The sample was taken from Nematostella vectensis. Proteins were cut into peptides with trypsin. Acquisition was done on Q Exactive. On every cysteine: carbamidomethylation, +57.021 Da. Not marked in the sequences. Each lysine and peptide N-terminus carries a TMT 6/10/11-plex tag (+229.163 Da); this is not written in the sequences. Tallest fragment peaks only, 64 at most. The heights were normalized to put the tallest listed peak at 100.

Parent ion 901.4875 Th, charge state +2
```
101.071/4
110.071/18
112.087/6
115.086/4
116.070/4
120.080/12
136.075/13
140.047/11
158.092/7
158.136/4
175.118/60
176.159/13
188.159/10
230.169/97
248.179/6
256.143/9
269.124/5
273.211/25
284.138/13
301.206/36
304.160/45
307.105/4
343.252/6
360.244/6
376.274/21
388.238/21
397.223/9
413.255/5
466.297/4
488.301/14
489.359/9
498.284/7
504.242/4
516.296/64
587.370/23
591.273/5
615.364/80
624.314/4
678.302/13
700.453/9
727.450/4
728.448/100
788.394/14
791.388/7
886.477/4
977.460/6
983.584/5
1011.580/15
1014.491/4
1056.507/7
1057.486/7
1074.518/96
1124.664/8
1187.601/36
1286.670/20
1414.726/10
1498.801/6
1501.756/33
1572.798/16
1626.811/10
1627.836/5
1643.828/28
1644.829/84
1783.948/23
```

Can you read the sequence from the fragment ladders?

Precursor m/z 901.4875, charge 2+, neutral mass 1800.960 Da.

The y series is read from the C-terminus and starts from water plus a proton (19.018):
y1 175.118: +156.100 = R
y2 304.160: +129.042 = E
y4 504.242: +200.082 = a gap, perhaps A + E
y5 591.273: +87.031 = S
y6 678.302: +87.029 = S
y7 791.388: +113.086 = L/I
y8 977.460: +186.072 = W
y9 1074.518: +97.058 = P
y10 1187.601: +113.083 = L/I
y11 1286.670: +99.069 = V
y12 1414.726: +128.056 = Q
y13 1501.756: +87.030 = S
The whole peptide (MH+) lies 300.21 above the last y ion, matching A with the terminal +229.16

We read the b series from the N-terminus, starting from a proton (1.007):
b1 301.206: +300.199 = A with the terminal +229.16
b2 388.238: +87.032 = S
b3 516.296: +128.058 = Q
b4 615.364: +99.068 = V
b5 728.448: +113.084 = L/I
b7 1011.580: +283.132 = a gap, perhaps P + W
b8 1124.664: +113.084 = L/I
b? 1498.801: +374.137 = an unread stretch
b? 1627.836: +129.035 = E
End of the b ladder to MH+ - H2O: 156.12 = R

Together the steps give ASQVLPWLSS{200.082}ER, with each open stretch written as its mass. Read L as L or I.

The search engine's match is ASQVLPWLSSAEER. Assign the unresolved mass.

AE weighs 200.080, for the gap of 200.082.
Peptide mass: 1800.957 Da (calculated).

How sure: 99%
Fragment assignments:
ion	m/z
b5	728.448
cleaved tag	230.169
y9	1074.518
b4	615.364
b3	516.296
y1	175.118
y2	304.160
y10	1187.601
b1	301.206
y13	1501.756
a1	273.211
a4	587.370
b2	388.238
y11	1286.670
b7	1011.580
a3	488.301
internal PW	284.138
y6	678.302
y12	1414.726
internal PW-CO	256.143
a5	700.453
internal LPW	397.223
b8	1124.664
y1-NH3	158.092
b3-H2O	498.284
y7	791.388
y9-NH3	1057.486
y9-H2O	1056.507
y8	977.460
imm(R-NH3)	112.087
b12	1498.801
a2	360.244
a7	983.584
y5	591.273
b13	1627.836
imm(Q)	101.071
y4	504.242